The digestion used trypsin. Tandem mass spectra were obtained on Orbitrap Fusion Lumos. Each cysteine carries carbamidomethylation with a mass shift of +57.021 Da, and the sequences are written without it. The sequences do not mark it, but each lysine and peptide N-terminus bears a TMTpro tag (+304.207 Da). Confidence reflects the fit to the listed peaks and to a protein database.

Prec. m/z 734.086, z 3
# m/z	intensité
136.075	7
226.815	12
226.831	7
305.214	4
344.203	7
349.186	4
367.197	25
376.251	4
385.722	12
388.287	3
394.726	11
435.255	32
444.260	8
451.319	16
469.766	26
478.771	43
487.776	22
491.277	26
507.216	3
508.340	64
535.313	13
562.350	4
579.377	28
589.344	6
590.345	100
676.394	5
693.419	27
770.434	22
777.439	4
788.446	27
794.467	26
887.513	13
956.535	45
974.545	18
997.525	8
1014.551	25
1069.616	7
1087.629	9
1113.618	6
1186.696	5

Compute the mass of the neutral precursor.
First m/z − 1.00728, then × 3: 2199.236 Da.

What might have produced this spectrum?
ADVPTVSLVGYTNAGK
How sure: 99%

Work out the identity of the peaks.
451.319 [y1 +K], 508.340 [y2 +G], 579.377 [y3 +A], 693.419 [y4 +N], 794.467 [y5 +T], 1014.551 [y7 +GY], 1113.618 [y8 +V], 376.251 [b1 +A], 491.277 [b2 +D], 590.345 [b3 +V], 788.446 [b5 +PT], 887.513 [b6 +V], 974.545 [b7 +S], 1087.629 [b8 +L], 1186.696 [b9 +V], 676.394 [y4-17], 777.439 [y5-17], 997.525 [y7-17], 770.434 [b5-18], 956.535 [b7-18], 1069.616 [b8-18], 562.350 [a3], 136.075 [Imm-Y], 305.214 [intact tag]

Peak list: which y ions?
y1, y2, y3, y4, y5, y7 and y8.

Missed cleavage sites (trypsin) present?
No missed cleavages.

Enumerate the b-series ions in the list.
b1, b2, b3, b5, b6, b7, b8 and b9.

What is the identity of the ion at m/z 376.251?
m/z 376.251: b1, the first residue (A), charge 1+.